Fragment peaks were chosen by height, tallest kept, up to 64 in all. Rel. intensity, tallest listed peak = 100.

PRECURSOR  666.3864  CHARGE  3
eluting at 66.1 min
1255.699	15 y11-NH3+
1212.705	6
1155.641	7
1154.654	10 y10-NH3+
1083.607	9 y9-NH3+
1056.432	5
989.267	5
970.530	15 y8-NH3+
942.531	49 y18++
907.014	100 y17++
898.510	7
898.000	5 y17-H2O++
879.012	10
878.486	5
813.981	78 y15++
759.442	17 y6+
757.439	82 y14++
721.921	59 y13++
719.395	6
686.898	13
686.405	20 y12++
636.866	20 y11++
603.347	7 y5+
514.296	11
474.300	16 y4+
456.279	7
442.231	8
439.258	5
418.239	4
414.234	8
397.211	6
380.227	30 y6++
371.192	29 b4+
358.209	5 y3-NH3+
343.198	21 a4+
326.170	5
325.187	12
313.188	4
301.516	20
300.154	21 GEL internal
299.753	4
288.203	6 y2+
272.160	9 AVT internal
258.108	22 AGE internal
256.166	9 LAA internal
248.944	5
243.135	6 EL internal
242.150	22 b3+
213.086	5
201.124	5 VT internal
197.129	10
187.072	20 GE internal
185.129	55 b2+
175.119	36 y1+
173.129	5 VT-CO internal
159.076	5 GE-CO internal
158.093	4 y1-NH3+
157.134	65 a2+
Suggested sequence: LAGELAAVTALLDREVSLR, probability 99%
Modifications: none | Precursor error: +2.8 ppm | Share of listed intensity explained: 83% | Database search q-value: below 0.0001 | Source protein: ATP synthase subunit delta (atpH, A0ABY6IBP6) | Position in protein: 30-48 | Organism: Streptomyces peucetius | Observed mass: 1996.137 Da | Order taken from the database: T9-D13, V16-S17

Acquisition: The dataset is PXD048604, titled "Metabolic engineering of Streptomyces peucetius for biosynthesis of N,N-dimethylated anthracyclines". The sample was obtained from Streptomyces peucetius subsp. caesius. The digestion used trypsin. These are HCD spectra acquired on Q Exactive HF.